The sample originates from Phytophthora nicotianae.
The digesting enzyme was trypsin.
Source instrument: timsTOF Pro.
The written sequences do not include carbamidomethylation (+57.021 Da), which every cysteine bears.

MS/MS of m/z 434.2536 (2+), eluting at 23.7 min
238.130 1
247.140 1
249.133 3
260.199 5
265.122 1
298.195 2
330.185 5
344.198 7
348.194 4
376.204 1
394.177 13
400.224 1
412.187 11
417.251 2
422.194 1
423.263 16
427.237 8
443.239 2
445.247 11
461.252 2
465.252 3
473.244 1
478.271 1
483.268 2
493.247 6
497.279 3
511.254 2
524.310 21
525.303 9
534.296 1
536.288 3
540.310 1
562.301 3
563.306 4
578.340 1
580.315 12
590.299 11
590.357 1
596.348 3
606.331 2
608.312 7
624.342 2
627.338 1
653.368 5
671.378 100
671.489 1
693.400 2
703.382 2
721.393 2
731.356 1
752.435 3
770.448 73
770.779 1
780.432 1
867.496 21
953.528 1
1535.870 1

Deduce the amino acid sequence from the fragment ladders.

Precursor neutral mass is 866.493 Da (m/z 434.2536, charge state 2+).

y ions, from the C-terminus, starting at water plus a proton (19.018):
y2 260.199: +241.181 = a mass that would fit K + L/I
y3 423.263: +163.064 = Y
y4 524.310: +101.047 = T
y5 671.378: +147.068 = F
y6 770.448: +99.070 = V
What is left from the last y ion to MH+: 97.05 = P

Starting from a proton (1.007), the b series reads from the N-terminus:
b 344.198: +343.191 = unidentified residues
b 445.247: +101.049 = T
b 608.312: +163.065 = Y
b 721.393: +113.081 = L/I
MH+ minus water minus the last b ion: 128.10 = K

The peptide matched here is PVFTYLK; its mass is calculated as 866.490 Da. These steps cannot tell L from I.

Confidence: almost certain, 99%
Matched peaks:
260.199,y2
330.185,int(VFT-H2O)
344.198,b3
348.194,int(VFT)
394.177,int(FTY-H2O)
412.187,int(FTY)
417.251,a4
423.263,y3
427.237,b4-H2O
445.247,b4
511.254,int(VFTY)
524.310,y4
580.315,a5
590.299,b5-H2O
608.312,b5
653.368,y5-H2O
671.378,y5
693.400,a6
703.382,b6-H2O
721.393,b6
752.435,y6-H2O
770.448,y6
867.496,prec